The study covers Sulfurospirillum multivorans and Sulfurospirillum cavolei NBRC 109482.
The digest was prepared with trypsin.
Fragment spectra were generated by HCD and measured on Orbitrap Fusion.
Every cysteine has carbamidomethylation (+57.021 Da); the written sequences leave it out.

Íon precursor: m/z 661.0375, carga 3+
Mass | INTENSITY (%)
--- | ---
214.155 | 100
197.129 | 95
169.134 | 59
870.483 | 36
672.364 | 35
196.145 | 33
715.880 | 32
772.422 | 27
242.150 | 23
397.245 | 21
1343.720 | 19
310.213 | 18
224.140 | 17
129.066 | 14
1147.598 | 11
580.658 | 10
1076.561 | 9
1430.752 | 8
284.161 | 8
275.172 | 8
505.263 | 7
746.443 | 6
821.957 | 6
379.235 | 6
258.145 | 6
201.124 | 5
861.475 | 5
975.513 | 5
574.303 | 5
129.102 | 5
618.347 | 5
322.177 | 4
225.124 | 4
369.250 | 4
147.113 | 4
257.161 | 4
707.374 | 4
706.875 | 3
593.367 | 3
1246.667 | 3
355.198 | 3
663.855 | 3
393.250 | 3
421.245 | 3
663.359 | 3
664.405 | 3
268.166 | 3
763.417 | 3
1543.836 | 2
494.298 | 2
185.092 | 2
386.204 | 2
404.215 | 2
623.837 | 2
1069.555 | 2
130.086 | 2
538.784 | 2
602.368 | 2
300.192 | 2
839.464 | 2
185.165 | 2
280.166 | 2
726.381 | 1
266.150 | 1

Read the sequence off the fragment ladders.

The neutral mass is 1980.091 Da for the 3+ precursor at m/z 661.0375.

The y ions, taken from the C-terminus, build up from water plus a proton (19.018):
y1 147.113: +128.095 = K
y2 275.172: +128.059 = Q
y3 404.215: +129.043 = E
y4 505.263: +101.048 = T
y5 618.347: +113.084 = L/I
y6 746.443: +128.096 = K
y7 861.475: +115.032 = D
y8 975.513: +114.038 = N
y9 1076.561: +101.048 = T
y10 1147.598: +71.037 = A
y11 1246.667: +99.069 = V
y12 1343.720: +97.053 = P
y13 1430.752: +87.032 = S
y14 1543.836: +113.084 = L/I
From the final y ion to the full peptide (MH+): 437.26 = residues left unassigned

Partial sequence: {437.26}LSPVATNDKLTEQK. Any L could be I.

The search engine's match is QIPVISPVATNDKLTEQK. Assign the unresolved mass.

QIPV weighs 437.264, for the gap of 437.26.
Calculated mass 1980.089 Da; observed 1980.091 Da.

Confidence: secure, 99%
Fragment assignments:
a2	214.155
PV internal	197.129
PV-28 internal	169.134
y16^2+	870.483
y12^2+	672.364
y13^2+	715.880
y14^2+	772.422
b2	242.150
PVIS internal	397.245
y12	1343.720
IPV internal	310.213
b2-18	224.140
y10	1147.598
y16^3+	580.658
y9	1076.561
y13	1430.752
SPV internal	284.161
y2	275.172
y4	505.263
y6	746.443
y15^2+	821.957
y2-17	258.145
IS internal	201.124
y7	861.475
y8	975.513
y10^2+	574.303
y1-18	129.102
y5	618.347
b3-17	322.177
b2-17	225.124
y1	147.113
y2-18	257.161
y13-18^2+ iso1	707.374
y13-18^2+	706.875
PVISPV internal	593.367
y11	1246.667
SPVA internal	355.198
y12-17^2+	663.855
b4-17	421.245
y12-18^2+	663.359
PVA internal	268.166
y14-18^2+	763.417
y14	1543.836
PVISP internal	494.298
SP internal	185.092
y3-18	386.204
y3	404.215
y11^2+	623.837
y1-17	130.086
y9^2+	538.784
VIS internal	300.192
SPV-18 internal	266.150